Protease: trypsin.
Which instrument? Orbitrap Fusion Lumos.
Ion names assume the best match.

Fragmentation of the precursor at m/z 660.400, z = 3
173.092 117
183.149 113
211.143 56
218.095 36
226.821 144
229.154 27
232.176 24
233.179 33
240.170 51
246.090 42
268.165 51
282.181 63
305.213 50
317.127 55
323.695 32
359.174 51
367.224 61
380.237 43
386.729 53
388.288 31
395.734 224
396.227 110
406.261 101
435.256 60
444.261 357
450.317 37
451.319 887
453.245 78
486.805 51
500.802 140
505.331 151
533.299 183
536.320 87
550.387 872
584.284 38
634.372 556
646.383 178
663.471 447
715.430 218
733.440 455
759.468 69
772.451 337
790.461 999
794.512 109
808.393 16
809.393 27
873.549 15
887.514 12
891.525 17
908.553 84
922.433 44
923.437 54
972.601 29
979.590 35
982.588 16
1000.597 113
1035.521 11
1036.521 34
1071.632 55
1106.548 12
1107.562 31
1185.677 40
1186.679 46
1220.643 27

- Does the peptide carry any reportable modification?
  Yes, the following: a TMTpro tag on the N-terminus and a TMTpro tag on K13.

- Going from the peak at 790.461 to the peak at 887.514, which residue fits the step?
  Delta = 97.053; match: proline (P) (residue mass 97.053).

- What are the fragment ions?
  451.319 [y(1)], 550.387 [y(2)], 663.471 [y(3)], 794.512 [y(4)], 908.553 [y(5)], 979.590 [y(6)], 406.261 [b(1)], 505.331 [b(2)], 634.372 [b(3)], 733.440 [b(4)], 790.461 [b(5)], 887.514 [b(6)], 1000.597 [b(7)], 1071.632 [b(8)], 1185.677 [b(9)], 891.525 [y(5)-NH3], 715.430 [b(4)-H2O], 772.451 [b(5)-H2O], 982.588 [b(7)-H2O], 972.601 [a(7)], 183.149 [int(PL-CO)], 211.143 [int(PL)], 218.095 [int(NM-CO)], 246.090 [int(NM)], 268.165 [int(GPL)], 282.181 [int(PLA)], 317.127 [int(ANM)], 359.174 [int(NML)], 305.213 [whole tag], 1186.679 [b(9) isotope]

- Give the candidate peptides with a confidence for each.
  [+304.2071]-TVEVGPLANMLVK[+304.2071]
Probability correct: 99%
Lower-ranked matches: -
Apparently also in the isolation window: [+304.2071]-NNLILALNDGSFNLR, 3+, precursor 660.04. Ions: 533.299 [b(2)], 646.383 [b(3)], 759.468 [b(4)], 808.393 [y(7)], 922.433 [y(8)], 1035.521 [y(9)]